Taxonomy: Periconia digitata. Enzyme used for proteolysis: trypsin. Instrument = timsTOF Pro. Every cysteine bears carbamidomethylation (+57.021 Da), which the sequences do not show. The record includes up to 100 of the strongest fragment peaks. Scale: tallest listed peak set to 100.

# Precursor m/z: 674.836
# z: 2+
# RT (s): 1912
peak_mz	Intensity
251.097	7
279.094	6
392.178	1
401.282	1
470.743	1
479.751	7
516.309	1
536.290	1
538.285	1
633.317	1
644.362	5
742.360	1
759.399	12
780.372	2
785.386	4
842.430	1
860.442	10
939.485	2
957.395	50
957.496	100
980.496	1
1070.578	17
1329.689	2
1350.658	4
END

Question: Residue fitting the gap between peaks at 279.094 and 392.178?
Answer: Gap of 113.084 observed, consistent with residue mass 113.084 for leucine or isoleucine (L/I).

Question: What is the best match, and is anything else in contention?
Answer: DYLPTDQDILR (99%)

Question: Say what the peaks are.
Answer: 957.496 y8; 1070.578 y9; 759.399 y6; 860.442 y7; 251.097 a2; 279.094 b2; 644.362 y5; 939.485 y8-H2O; 401.282 y3; 470.743 y8-NH3++; 742.360 y6-NH3; 392.178 b3; 516.309 y4; 842.430 y7-H2O

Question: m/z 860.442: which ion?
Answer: m/z 860.442 represents y7, namely the last 7 residues (TDQDILR), charge 1+.

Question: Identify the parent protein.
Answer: Guanine nucleotide-binding protein alpha-2 subunit (PDIGIT_LOCUS5433, A0A9W4UAD6), residues 170 to 180.

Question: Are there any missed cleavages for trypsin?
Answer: Zero.